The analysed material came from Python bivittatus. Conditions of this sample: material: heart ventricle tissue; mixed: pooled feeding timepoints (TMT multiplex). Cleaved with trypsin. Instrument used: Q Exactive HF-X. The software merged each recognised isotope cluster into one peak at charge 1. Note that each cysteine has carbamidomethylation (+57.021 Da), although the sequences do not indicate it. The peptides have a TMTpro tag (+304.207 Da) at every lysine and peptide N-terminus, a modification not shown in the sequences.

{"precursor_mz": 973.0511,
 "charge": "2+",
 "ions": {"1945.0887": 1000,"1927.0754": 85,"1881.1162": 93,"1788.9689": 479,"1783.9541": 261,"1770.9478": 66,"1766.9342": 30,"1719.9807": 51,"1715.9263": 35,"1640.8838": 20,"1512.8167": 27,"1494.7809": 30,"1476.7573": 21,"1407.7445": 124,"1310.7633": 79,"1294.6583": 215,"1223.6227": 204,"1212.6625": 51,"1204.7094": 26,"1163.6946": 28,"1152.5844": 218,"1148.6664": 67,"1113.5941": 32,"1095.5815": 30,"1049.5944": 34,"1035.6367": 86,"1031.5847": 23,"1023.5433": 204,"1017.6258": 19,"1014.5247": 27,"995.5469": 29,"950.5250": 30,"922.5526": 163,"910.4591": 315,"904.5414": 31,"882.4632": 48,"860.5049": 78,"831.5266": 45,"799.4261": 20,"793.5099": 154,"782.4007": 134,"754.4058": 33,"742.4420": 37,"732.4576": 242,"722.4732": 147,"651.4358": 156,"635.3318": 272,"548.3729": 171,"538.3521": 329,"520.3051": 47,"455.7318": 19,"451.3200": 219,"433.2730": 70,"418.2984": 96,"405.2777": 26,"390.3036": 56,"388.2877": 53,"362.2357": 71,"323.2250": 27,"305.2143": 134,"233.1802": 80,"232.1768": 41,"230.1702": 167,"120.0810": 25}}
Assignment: GASDFQIEAAISK, probability 99%
Monoisotopic mass: 1944.0813 Da | Matched intensity: 64% | Bonds covered: 12 of 12 | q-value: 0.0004 | Protein's organism: Python bivittatus | Precursor neutral mass: 1944.088 Da | Order not shown by the fragments: none
Fragment matches:
- 120.08: Imm-F
- 305.21: cleaved tag
- 362.24: b1
- 405.28: a2
- 433.27: b2
- 451.32: y1
- 520.31: b3
- 538.35: y2
- 635.33: b4
- 651.44: y3
- 722.47: y4
- 754.41: a5
- 782.40: b5
- 793.51: y5
- 882.46: a6
- 904.54: y6-H2O
- 910.46: b6
- 922.55: y6
- 995.55: a7
- 1017.63: y7-H2O
- 1023.54: b7
- 1035.64: y7
- 1152.58: b8
- 1163.69: y8
- 1223.62: b9
- 1294.66: b10
- 1310.76: y9
- 1407.74: b11
- 1476.76: b12-H2O
- 1494.78: b12
- 1512.82: y11
- 1945.09: parent